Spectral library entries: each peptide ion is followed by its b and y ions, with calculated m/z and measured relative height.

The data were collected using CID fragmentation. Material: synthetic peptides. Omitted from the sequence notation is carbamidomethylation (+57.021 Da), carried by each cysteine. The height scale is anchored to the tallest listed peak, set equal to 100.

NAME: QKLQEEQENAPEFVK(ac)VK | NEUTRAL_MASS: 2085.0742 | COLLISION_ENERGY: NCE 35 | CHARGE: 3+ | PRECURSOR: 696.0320
m/z	relative abundance %	assignment
888.519	100	y7
444.763	61	y7 2+
599.789	28	b10 2+
1198.570	16	b10
662.424	13	y5
959.556	9	y8
416.287	8	y3
480.282	8	y8 2+
970.492	8	b16 2+
791.466	7	y6
915.468	7	y15 2+
498.303	6	b4
515.355	6	y4
1073.599	6	y9
564.270	4	b9 2+
665.854	4	y11 2+
920.957	4	b15 2+
507.249	3	b8 2+
537.303	3	y9 2+
627.346	3	b5
1013.490	3	b8
370.245	2	b3
601.824	2	y10 2+
712.836	2	b12 2+
730.375	2	y12 2+
756.389	2	b6
786.370	2	b13 2+
794.896	2	y13 2+
835.905	2	b14 2+
884.447	2	b7
1127.533	2	b9
1202.642	2	y10
246.181	1	y2
258.181	1	y4 2+
442.727	1	b7 2+
648.315	1	b11 2+
858.926	1	y14 2+

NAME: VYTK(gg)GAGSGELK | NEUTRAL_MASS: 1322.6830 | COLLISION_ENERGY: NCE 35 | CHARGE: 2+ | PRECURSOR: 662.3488
m/z	relative abundance %	assignment
531.283	100	y10 2+
718.373	52	y8
606.325	43	b4
590.314	19	y6
612.815	17	y11 2+
734.383	15	b6
960.511	15	y9
1061.559	15	y10
1064.501	12	b10
260.197	8	y2
533.293	8	y5
1177.585	7	b11
446.261	6	y4
263.139	5	b2
364.187	4	b3
589.296	4	b11 2+
878.437	3	b8
480.759	2	y9 2+
532.754	2	b10 2+
791.405	2	b7
389.239	1	y3
935.458	1	b9

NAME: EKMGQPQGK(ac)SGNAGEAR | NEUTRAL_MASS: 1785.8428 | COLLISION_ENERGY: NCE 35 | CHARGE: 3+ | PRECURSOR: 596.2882
m/z	relative abundance %	assignment
607.300	100	y12 2+
761.354	33	y8
432.220	22	y4
765.360	21	y15 2+
674.322	20	y7
574.265	18	b5
503.257	15	y5
557.271	12	b10 2+
246.156	10	y2
494.744	10	y10 2+
988.481	9	y10
617.300	8	y6
513.755	7	b9 2+
771.354	7	b15 2+
558.773	6	y11 2+
671.318	4	b6
699.840	4	y14 2+
856.398	4	b8
375.199	3	y3
446.207	3	b4
466.233	3	y9 2+
585.782	3	b11 2+
678.322	3	b13 2+
799.377	3	b7
381.180	2	y8 2+
389.185	2	b3
642.804	2	b12 2+
829.407	2	y16 2+
931.459	2	y9
1026.504	2	b9
258.145	1	b2
706.833	1	b14 2+
806.873	1	b16 2+

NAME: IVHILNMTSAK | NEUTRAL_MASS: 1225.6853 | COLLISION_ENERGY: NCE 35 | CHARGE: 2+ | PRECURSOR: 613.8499
m/z	relative abundance %	assignment
507.774	100	y9 2+
764.397	34	y7
877.481	25	y8
350.219	18	b3
463.303	12	b4
651.313	12	y6
557.308	11	y10 2+
1014.540	10	y9
576.387	7	b5
537.270	3	y5
821.470	3	b7
922.518	3	b8
305.182	2	y3
406.230	2	y4
690.430	1	b6
1080.587	1	b10

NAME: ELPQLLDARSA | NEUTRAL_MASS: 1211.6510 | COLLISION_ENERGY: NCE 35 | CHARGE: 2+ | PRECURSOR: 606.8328
m/z	relative abundance %	assignment
485.769	100	y9 2+
519.252	26	y5
632.336	11	y6
404.225	7	y4
970.532	6	y9
745.420	5	y7
562.309	4	b10 2+
581.329	4	b5
694.413	4	b6
333.188	3	y3
1036.579	2	b9
809.440	1	b7

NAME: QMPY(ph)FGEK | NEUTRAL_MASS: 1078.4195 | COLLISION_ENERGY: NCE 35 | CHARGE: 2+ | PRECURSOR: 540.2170
m/z	relative abundance %	assignment
410.667	100	y6 2+
820.328	19	y6
260.106	7	b2
933.321	4	b7
333.177	2	y3
357.159	2	b3
476.188	2	y7 2+
480.245	2	y4
723.275	2	y5
276.155	1	y2

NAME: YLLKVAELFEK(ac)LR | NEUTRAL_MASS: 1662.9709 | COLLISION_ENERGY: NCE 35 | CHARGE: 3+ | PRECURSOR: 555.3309
m/z	relative abundance %	assignment
587.351	100	y4
367.713	72	y5 2+
734.420	58	y5
694.419	56	y11 2+
930.566	53	b8
458.309	44	y3
465.787	36	b8 2+
539.321	36	b9 2+
817.482	34	b7
688.439	30	b6
288.203	26	y2
603.842	25	b10 2+
277.155	23	b2
424.255	17	y6 2+
745.437	13	b12 2+
637.877	10	y10 2+
294.179	8	y4 2+
488.777	8	y7 2+
750.961	8	y12 2+
1077.634	8	b9
175.119	7	y1
390.239	7	b3
518.334	7	b4
409.245	6	b7 2+
524.295	5	y8 2+
847.504	5	y6
617.402	4	b5
229.658	3	y3 2+
573.830	2	y9 2+
344.723	1	b6 2+
1206.677	1	b10

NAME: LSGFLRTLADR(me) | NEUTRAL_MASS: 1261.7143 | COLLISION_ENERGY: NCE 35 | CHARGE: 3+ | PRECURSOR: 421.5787
m/z	relative abundance %	assignment
531.806	100	y9 2+
575.322	37	y10 2+
201.123	11	b2
375.199	7	y3
429.761	7	y7 2+
444.769	4	b8 2+
503.296	3	y8 2+
373.219	2	y6 2+
189.135	1	y1
337.703	1	b6 2+
405.213	1	b4

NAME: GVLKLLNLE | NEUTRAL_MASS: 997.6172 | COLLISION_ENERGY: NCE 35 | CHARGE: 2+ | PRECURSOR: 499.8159
m/z	relative abundance %	assignment
624.444	100	b6
375.187	60	y3
738.487	45	b7
851.571	44	b8
842.535	36	y7
261.145	23	y2
426.289	17	b8 2+
421.771	15	y7 2+
729.451	15	y6
601.356	10	y5
488.271	8	y4
511.360	8	b5
398.276	6	b4
471.305	6	y8 2+
148.060	5	y1
157.097	5	b2
199.642	5	b4 2+
270.181	5	b3
369.747	2	b7 2+

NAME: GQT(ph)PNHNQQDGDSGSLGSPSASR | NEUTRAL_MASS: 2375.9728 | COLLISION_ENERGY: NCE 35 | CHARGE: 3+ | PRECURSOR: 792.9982
m/z	relative abundance %	assignment
661.326	100	y7
517.273	33	y5
858.834	31	b16 2+
774.410	26	y8
604.305	20	y6
1005.496	20	y11
918.464	18	y10
730.265	15	b13 2+
861.442	14	y9
686.749	13	b12 2+
930.861	13	b18 2+
600.725	8	b10 2+
887.345	8	b17 2+
758.776	6	b14 2+
831.869	6	y17 2+
900.399	5	y18 2+
710.819	4	y15 2+
802.292	4	b15 2+
829.299	4	b7
957.357	4	b8
1177.544	4	y13
367.101	3	b3
629.236	3	b11 2+
715.256	3	b6
1085.416	3	b9
1200.443	3	b10
420.220	2	y4
543.212	2	b9 2+
578.197	2	b5
589.276	2	y13 2+
646.789	2	y14 2+
1058.422	2	b21 2+
1096.454	2	y21 2+
1120.523	2	y12
1292.571	2	y14
1372.491	2	b12
479.182	1	b8 2+
503.252	1	y11 2+
1160.483	1	y22 2+

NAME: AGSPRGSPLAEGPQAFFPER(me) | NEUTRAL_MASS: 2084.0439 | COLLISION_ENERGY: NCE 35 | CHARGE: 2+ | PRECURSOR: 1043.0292
m/z	relative abundance %	assignment
1062.537	100	y9
1023.522	97	b11
935.484	38	y17 2+
1472.753	35	y13
1670.828	32	b17
979.000	30	y18 2+
1896.924	26	b19
1191.579	22	y10
1005.515	21	y8
894.479	19	b10
1616.807	19	y15
1523.760	17	b16
1262.616	14	y11
1376.692	14	b15
469.252	12	b5
1080.543	12	b12
908.462	11	y7
709.367	10	y5
780.404	10	y6
823.442	10	b9
1305.655	10	b14
415.230	9	y3
562.298	8	y4
688.849	8	b15 2+
1007.511	8	y19 2+
613.305	7	b7
1177.596	7	b13
526.273	5	b6
710.358	5	b8
762.384	5	b16 2+
1559.785	5	y14
1869.961	5	y17
835.918	4	b17 2+
1375.700	4	y12
447.743	3	b10 2+
596.293	3	y10 2+
653.331	3	b14 2+
808.907	3	y15 2+
736.880	2	y13 2+
589.302	1	b13 2+
631.812	1	y11 2+
884.444	1	b18 2+

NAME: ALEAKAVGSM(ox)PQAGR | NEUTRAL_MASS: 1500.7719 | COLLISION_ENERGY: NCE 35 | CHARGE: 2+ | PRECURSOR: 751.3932
m/z	relative abundance %	assignment
819.378	100	y8
989.483	83	y10
918.446	60	y9
683.409	52	b7
528.289	45	y5
584.340	33	b6
594.811	28	y12 2+
974.498	20	b10
385.208	16	b4
762.356	15	y7
559.293	13	y11 2+
513.303	12	b5
1117.578	11	y11
675.324	10	y6
740.430	10	b8
659.333	9	y13 2+
314.171	7	b3
827.462	7	b9
1270.646	5	b13
715.875	3	y14 2+
1188.615	3	y12
1199.609	3	b12
232.140	2	y2
303.178	2	y3
342.208	2	b7 2+
370.719	2	b8 2+
495.245	2	y10 2+
635.827	2	b13 2+
664.337	2	b14 2+
1327.667	2	b14
410.193	1	y8 2+

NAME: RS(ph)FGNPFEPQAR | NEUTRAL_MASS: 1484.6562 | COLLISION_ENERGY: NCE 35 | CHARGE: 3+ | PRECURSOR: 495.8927
m/z	relative abundance %	assignment
471.175	100	b3
443.684	63	b7 2+
600.310	63	y5
642.240	50	b5
422.719	44	y7 2+
508.251	34	y9 2+
374.215	21	y3
236.091	20	b3 2+
370.150	19	b6 2+
479.741	7	y8 2+
581.786	5	y10 2+
1015.403	5	b8
556.732	4	b9 2+
620.761	4	b10 2+
747.378	4	y6
886.361	4	b7
246.156	3	y2
300.659	3	y5 2+
321.623	3	b5 2+
175.119	2	y1
528.197	2	b4
656.280	2	b11 2+
844.431	2	y7
162.557	1	b2 2+
665.285	1	y11 2+

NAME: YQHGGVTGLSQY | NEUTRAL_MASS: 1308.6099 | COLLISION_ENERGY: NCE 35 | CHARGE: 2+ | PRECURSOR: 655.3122
m/z	relative abundance %	assignment
913.453	100	b9
564.775	74	b11 2+
1000.485	35	b10
642.299	34	b6
397.172	25	y3
743.347	22	b7
500.746	20	b10 2+
292.129	19	b2
668.325	17	y6
509.751	14	y10 2+
457.230	13	b9 2+
310.140	11	y2
567.277	10	y5
800.369	10	b8
429.188	6	b3
486.210	6	b4
1128.543	6	b11
1018.495	5	y10
543.231	4	b5
573.781	4	y11 2+
881.436	4	y9
510.256	3	y4
767.393	1	y7